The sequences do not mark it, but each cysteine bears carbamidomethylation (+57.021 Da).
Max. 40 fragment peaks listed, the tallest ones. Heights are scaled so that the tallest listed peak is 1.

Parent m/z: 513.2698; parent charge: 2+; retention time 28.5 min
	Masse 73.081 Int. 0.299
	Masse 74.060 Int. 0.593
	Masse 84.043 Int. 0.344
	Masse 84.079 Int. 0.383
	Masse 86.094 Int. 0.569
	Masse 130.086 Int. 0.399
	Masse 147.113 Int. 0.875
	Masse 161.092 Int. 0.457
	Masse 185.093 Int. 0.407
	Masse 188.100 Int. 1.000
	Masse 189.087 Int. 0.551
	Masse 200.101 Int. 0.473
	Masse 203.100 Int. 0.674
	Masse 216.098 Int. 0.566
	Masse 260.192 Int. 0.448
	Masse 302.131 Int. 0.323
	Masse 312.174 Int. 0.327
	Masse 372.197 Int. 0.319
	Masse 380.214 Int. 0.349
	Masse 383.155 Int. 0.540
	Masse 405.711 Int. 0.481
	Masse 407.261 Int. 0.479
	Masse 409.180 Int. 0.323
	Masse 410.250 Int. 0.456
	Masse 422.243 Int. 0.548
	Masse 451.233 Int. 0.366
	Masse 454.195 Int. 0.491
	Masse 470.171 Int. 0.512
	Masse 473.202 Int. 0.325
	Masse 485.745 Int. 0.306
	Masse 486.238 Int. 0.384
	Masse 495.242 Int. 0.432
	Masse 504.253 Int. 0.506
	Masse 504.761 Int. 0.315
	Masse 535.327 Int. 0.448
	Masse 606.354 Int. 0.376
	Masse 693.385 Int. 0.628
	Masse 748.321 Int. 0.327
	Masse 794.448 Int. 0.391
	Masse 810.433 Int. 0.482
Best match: NTSTSIFQK
Confidence in the match: strong, 95%
Mods: none
Molecular formula: C44H72N12O16
Calculated mass: 1024.5189 Da
Mass error: +6.0 ppm
Bonds covered: 4 of 8
Fragment annotation: 188.100 a2, 147.113 y1, 74.060 immonium T, 86.094 immonium L/I, 216.098 b2, 422.243 y3, 504.253 p-18^2, 810.433 y7, 535.327 y4, 130.086 y1-17, 84.043 immonium Q-17, 473.202 b5-18, 504.761 p-17^2

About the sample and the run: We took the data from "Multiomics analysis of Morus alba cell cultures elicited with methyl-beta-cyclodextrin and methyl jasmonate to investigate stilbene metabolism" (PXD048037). Material from Morus alba was analysed. Conditions of this sample: material: suspension culture cells; extract: total protein, phenol extraction, tryptic digest; time: 72 h. Digestion: trypsin. Instrument = 6550 iFunnel Q-TOF LC/MS; fragmentation = CID.